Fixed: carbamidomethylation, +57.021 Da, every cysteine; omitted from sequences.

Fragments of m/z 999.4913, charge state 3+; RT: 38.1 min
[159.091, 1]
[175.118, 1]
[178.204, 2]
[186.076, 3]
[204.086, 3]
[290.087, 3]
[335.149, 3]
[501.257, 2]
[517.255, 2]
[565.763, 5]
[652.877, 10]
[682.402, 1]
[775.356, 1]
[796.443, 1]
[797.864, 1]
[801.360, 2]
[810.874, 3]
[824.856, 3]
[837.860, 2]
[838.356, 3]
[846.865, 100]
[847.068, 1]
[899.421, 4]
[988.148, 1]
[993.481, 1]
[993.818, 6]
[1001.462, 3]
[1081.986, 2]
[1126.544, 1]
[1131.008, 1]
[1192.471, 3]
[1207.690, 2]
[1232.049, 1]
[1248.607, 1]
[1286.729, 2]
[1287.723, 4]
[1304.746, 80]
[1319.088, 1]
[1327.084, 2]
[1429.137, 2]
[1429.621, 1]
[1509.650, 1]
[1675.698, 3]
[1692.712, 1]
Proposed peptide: WTGRPTCRDTSCVDPPSVKNAHIVSR
How sure: 90%
Modified residues: only the fixed ones | Molecular formula: C125H202N42O40S2 | Monoisotopic mass: 2995.4505 Da | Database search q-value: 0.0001 | Observed mass: 2995.452 Da
Peak assignments:
159.091 → imm. W
175.118 → y1
501.257 → b4
565.763 → b9²⁺
652.877 → y12²⁺
682.402 → y6
796.443 → y7
837.860 → b14-H2O²⁺
838.356 → b14-NH3²⁺
846.865 → b14²⁺
993.481 → precursor-H2O³⁺
993.818 → precursor-NH3³⁺
1207.690 → y11
1248.607 → y22²⁺
1286.729 → y12-H2O
1287.723 → y12-NH3
1304.746 → y12
1675.698 → b14-NH3
1692.712 → b14

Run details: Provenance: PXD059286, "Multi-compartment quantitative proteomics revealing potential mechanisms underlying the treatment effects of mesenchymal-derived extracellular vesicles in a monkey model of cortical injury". The sample analysed here came from Macaca mulatta. Sample conditions: material: depleted plasma; health: cortical injury of primary motor cortex; time: 14 days after injury (before second infusion). Protein digestion was performed with trypsin. Setup: Orbitrap Fusion Lumos, HCD.